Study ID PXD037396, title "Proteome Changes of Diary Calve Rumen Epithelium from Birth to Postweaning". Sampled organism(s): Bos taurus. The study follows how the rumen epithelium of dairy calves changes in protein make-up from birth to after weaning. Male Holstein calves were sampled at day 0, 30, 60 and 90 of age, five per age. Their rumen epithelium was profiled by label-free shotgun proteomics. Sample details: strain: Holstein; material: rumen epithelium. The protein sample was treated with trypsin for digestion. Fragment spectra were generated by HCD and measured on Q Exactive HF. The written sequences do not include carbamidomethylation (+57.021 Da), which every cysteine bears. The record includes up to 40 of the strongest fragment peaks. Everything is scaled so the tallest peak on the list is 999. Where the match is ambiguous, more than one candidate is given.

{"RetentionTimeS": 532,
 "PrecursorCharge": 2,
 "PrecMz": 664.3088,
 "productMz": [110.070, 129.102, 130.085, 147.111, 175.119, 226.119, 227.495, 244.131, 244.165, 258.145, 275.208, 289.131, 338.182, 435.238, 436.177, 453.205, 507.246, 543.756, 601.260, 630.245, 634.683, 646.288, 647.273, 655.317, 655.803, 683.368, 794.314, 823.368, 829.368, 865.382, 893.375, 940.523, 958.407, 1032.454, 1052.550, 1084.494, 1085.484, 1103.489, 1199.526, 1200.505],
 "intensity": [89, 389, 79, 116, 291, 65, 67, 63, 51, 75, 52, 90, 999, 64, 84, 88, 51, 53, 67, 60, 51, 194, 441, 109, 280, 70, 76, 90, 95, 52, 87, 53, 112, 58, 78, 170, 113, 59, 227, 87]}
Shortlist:
1) KDGGFCEVCKK (almost certain)
Mass error: -2.3 ppm
Intensity explained: 44%
Bond coverage: 7 of 10
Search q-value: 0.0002
Source protein: Prosaposin (PSAP, P26779)
Protein positions: 405-415
Measured neutral mass: 1326.603 Da
Order taken from the database: G3-F5, C6-E7
Assigned peaks: y1-H2O = 129.102, y1-NH3 = 130.085, y1 = 147.111, b2-H2O = 226.119, b2 = 244.131, y2 = 275.208, y3 = 435.238, b6-H2O = 647.273, precursor-H2O 2+ = 655.317, precursor-NH3 2+ = 655.803, b7 = 794.314, y6 = 823.368, a8 = 865.382, b8 = 893.375, y9 = 1084.494, y10 = 1199.526